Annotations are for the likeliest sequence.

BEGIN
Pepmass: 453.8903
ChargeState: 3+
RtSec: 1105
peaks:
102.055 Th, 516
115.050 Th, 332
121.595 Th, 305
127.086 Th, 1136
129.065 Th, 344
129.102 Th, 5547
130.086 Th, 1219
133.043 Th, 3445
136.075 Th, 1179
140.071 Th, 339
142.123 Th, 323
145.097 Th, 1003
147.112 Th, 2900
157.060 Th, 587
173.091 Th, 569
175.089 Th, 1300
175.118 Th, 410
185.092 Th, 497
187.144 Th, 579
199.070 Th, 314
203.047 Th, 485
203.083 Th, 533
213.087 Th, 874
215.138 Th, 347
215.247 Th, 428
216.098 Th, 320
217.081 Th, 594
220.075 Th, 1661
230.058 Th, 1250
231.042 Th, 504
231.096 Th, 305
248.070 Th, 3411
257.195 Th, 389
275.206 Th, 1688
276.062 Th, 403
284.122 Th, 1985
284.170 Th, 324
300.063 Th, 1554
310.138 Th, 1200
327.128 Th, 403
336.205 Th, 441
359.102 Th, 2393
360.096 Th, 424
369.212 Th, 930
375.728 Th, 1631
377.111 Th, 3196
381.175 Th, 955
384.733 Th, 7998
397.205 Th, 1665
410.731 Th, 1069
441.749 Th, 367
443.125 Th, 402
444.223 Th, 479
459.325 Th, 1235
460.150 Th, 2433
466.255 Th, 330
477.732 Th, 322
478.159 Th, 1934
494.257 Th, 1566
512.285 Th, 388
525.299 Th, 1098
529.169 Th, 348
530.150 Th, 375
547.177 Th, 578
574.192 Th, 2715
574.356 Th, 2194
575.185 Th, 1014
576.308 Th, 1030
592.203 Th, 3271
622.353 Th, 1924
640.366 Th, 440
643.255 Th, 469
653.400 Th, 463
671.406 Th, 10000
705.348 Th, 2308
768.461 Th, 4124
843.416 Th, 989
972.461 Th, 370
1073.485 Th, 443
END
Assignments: 102.055 (imm(E)) | 129.102 (y_1-H2O) | 130.086 (y_1-NH3) | 133.043 (a_1) | 147.112 (y_1) | 185.092 (PD-CO internal) | 199.070 (SE-H2O internal) | 213.087 (PD internal) | 216.098 (TN internal) | 217.081 (SE internal) | 220.075 (a_2) | 230.058 (b_2-H2O) | 231.096 (ET internal) | 248.070 (b_2) | 257.195 (y_2-H2O) | 275.206 (y_2) | 284.122 (PDA internal) | 310.138 (PPD internal) | 336.205 (y_6++) | 359.102 (b_3-H2O) | 375.728 (y_7-H2O++) | 377.111 (b_3) | 381.175 (PPDA internal) | 384.733 (y_7++) | 397.205 (PDAL internal) | 441.749 (y_8++) | 459.325 (y_4) | 460.150 (b_4-H2O) | 478.159 (b_4) | 494.257 (PPDAL internal) | 525.299 (PDALK internal) | 574.192 (b_5-H2O) | 574.356 (y_5) | 592.203 (b_5) | 622.353 (PPDALK internal) | 653.400 (y_6-H2O) | 671.406 (y_6) | 768.461 (y_7)
Suggested sequence: C(+57.02)SETNPPDALKK 99%
Elemental formula: C56H94N16O21S; Calculated monoisotopic mass: 1358.6500 Da; Precursor mass error: -0.7 ppm; Matched intensity: 75%; From protein: Protein sleepless (A0A7M6UV42); Residues: 36-47; Protein's organism: Nasonia vitripennis; Neutral mass: 1358.649 Da; Residues whose order the peaks leave open: C1-S2, A9-L10

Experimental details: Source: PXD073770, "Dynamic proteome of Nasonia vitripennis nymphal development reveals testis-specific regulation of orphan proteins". The material is from Nasonia vitripennis. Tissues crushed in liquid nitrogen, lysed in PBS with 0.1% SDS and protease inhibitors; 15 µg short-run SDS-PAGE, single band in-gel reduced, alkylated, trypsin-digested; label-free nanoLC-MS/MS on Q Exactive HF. For digestion, trypsin was used. Which instrument? Q Exactive HF.